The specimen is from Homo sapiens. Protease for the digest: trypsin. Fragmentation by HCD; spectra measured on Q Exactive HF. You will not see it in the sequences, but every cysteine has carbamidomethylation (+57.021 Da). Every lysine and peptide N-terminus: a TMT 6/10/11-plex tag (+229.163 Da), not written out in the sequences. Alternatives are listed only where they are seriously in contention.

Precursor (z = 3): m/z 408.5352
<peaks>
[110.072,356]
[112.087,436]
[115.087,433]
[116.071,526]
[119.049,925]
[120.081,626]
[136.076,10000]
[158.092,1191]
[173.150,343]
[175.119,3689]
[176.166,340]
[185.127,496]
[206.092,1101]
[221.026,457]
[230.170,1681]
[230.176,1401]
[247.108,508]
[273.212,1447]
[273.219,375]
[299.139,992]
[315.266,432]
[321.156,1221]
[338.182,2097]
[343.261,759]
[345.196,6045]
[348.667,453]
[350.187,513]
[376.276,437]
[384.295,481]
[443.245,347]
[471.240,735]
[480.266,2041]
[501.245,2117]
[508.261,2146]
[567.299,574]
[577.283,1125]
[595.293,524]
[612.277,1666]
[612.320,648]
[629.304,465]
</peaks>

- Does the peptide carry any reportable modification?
  No, none to report.

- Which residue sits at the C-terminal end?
  Arginine, i.e. R.

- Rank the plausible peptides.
  * DYSQYYR (0.99)

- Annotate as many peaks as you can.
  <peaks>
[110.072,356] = ?
[112.087,436] = immonium R-NH3
[115.087,433] = ?
[116.071,526] = ?
[119.049,925] = ?
[120.081,626] = ?
[136.076,10000] = immonium Y
[158.092,1191] = y1-NH3
[173.150,343] = ?
[175.119,3689] = y1
[176.166,340] = ?
[185.127,496] = ?
[206.092,1101] = ?
[221.026,457] = ?
[230.170,1681] = tag ion
[230.176,1401] = ?
[247.108,508] = ?
[273.212,1447] = ?
[273.219,375] = ?
[299.139,992] = ?
[315.266,432] = ?
[321.156,1221] = y2-NH3
[338.182,2097] = y2
[343.261,759] = ?
[345.196,6045] = b1
[348.667,453] = ?
[350.187,513] = ?
[376.276,437] = ?
[384.295,481] = ?
[443.245,347] = ?
[471.240,735] = ?
[480.266,2041] = a2
[501.245,2117] = y3
[508.261,2146] = b2
[567.299,574] = a3
[577.283,1125] = b3-H2O
[595.293,524] = b3
[612.277,1666] = y4-NH3
[612.320,648] = ?
[629.304,465] = y4
</peaks>

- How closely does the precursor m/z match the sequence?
  We calculate m/z 408.5347, so the error is +1.3 ppm.